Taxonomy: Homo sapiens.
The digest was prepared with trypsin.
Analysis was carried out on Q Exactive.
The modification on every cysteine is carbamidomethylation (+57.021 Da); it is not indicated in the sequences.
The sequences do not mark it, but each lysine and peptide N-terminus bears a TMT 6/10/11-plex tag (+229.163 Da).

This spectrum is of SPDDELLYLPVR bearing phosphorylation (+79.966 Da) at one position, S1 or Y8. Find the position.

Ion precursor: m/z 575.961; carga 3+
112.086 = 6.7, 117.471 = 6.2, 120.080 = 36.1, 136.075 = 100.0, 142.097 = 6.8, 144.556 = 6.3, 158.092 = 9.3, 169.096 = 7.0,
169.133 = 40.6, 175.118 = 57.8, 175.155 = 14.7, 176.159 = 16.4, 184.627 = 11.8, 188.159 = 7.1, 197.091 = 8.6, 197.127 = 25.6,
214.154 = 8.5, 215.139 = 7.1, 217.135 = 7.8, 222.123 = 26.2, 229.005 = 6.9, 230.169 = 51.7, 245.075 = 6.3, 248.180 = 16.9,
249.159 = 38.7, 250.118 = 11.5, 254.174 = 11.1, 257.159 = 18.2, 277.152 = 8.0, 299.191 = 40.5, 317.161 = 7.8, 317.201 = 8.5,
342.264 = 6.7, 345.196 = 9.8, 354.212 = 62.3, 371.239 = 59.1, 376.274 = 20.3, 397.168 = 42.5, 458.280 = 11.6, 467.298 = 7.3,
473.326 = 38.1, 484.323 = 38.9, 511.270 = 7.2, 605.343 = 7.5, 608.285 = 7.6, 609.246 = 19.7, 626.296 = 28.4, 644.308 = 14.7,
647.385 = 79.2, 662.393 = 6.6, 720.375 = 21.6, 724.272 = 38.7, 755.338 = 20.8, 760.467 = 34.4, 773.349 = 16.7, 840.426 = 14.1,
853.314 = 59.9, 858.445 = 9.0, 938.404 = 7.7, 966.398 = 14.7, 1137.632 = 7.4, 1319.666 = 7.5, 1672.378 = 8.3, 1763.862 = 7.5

Ion evidence (b1 at 397.168, y5 at 647.385 and b5 at 853.314) fits S1, not Y8. The modification is placed on S1, which gives S[+79.9663]PDDELLYLPVR.

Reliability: 0.99
Ion assignments:
112.086  Imm-R-NH3
136.075  Imm-Y
158.092  y1-NH3
169.133  PV-CO internal
175.118  y1
197.127  PV internal
230.169  intact tag
245.075  DE internal
249.159  LY-CO internal
257.159  y2-NH3
277.152  LY internal
354.212  y3-NH3
371.239  y3
397.168  b1
467.298  y4-NH3
484.323  y4
511.270  b3-H3PO4
609.246  b3
626.296  b4-H3PO4
647.385  y5
724.272  b4
755.338  b5-H3PO4
760.467  y6
853.314  b5
938.404  a6
966.398  b6